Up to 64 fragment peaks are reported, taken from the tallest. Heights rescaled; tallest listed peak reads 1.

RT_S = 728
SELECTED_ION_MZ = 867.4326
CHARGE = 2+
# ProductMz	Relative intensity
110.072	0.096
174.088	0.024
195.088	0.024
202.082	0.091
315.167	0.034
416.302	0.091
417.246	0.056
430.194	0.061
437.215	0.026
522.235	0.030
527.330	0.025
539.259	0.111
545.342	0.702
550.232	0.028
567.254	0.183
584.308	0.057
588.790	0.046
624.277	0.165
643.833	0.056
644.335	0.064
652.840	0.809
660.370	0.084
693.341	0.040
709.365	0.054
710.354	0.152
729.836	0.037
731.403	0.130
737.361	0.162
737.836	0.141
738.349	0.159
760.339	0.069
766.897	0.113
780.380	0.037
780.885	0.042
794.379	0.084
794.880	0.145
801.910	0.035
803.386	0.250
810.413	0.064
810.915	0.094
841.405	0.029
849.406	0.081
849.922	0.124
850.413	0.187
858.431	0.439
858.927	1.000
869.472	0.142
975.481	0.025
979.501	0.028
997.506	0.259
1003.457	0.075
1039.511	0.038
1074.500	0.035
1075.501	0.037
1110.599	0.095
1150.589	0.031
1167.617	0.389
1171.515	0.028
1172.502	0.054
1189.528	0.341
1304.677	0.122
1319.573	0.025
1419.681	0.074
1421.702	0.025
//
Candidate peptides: {"NSLDHGIEHADERIK": "almost certain"}
Modifications: none
Calculated monoisotopic mass: 1732.8493 Da
Mass error: +0.8 ppm
Matched intensity: 83%
Cleavages seen: 13 of 14
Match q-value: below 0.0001
Protein match: Chemotaxis protein CheA (cheA, Q6LYR1)
Neutral mass: 1732.851 Da
Order taken from the database: E8-H9
Annotation:
110.072 → imm. H
174.088 → a2
195.088 → internal HG
202.082 → b2
315.167 → b3
416.302 → y3
430.194 → b4
437.215 → internal HGIE
527.330 → y4-H2O
539.259 → a5
545.342 → y4
550.232 → b5-NH3
567.254 → b5
584.308 → y10++
624.277 → b6
643.833 → y11-H2O++
644.335 → y11-NH3++
652.840 → y11++
660.370 → y5
709.365 → a7
710.354 → y12++
731.403 → y6
737.361 → b7
737.836 → b13++
766.897 → y13++
794.379 → b14++
794.880 → b14++ M+1
801.910 → y14-NH3++
810.413 → y14++
810.915 → y14++ M+1
858.431 → p-H2O++
858.927 → p-NH3++
979.501 → y8-H2O
997.506 → y8
1003.457 → b9
1074.500 → b10
1075.501 → b10 M+1
1110.599 → y9
1150.589 → y10-NH3
1167.617 → y10
1171.515 → b11-H2O
1172.502 → b11-NH3
1189.528 → b11
1304.677 → y11
1419.681 → y12

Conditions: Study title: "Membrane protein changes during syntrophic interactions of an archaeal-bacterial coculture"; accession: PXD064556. Organisms in this study: Nitratidesulfovibrio vulgaris str. Hildenborough and Methanococcus maripaludis S2. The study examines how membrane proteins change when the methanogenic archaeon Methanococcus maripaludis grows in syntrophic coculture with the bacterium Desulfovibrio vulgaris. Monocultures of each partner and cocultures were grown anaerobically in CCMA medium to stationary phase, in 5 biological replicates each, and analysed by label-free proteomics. Recorded for this sample: treatment: monoculture; material: whole cells; medium: CCMA medium, anaerobic, 37 °C; time: stationary phase. The proteins had been digested by trypsin. The peptide ions were fragmented by HCD; the mass spectrometer was Orbitrap Exploris 480.